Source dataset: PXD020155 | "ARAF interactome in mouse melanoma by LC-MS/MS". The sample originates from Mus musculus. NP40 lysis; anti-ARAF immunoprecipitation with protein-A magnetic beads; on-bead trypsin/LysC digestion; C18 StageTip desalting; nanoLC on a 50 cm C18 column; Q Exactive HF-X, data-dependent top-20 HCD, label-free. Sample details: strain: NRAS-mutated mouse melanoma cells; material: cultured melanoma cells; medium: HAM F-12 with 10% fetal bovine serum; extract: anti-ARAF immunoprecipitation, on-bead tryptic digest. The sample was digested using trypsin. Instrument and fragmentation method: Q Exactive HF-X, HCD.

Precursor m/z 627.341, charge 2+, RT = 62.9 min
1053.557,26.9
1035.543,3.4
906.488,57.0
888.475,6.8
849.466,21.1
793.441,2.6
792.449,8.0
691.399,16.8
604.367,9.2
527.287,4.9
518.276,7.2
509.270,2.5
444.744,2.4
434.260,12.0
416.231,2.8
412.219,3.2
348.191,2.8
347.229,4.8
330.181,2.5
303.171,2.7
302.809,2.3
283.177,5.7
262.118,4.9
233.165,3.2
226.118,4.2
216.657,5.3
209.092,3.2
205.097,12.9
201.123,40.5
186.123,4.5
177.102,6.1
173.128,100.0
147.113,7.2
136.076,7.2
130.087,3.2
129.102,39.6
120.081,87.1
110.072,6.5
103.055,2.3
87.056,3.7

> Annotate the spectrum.
y1 = 147.113, y3 = 347.229, y4 = 434.260, y6 = 604.367, y7 = 691.399, y8 = 792.449, y9 = 849.466, y10 = 906.488, y11 = 1053.557, y11(2+) = 527.287, b2 = 201.123, b3 = 348.191, y1-18 = 129.102, y1-17 = 130.087, y9-18(2+) = 416.231, y10-18 = 888.475, y10-18(2+) = 444.744, y11-18 = 1035.543, y11-18(2+) = 518.276, b3-18 = 330.181, a2 = 173.128, int. FG-28 = 177.102, int. FG = 205.097, int. FGG = 262.118, imm F = 120.081

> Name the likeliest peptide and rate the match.
SLFGGTSGLSSLK, probability 99%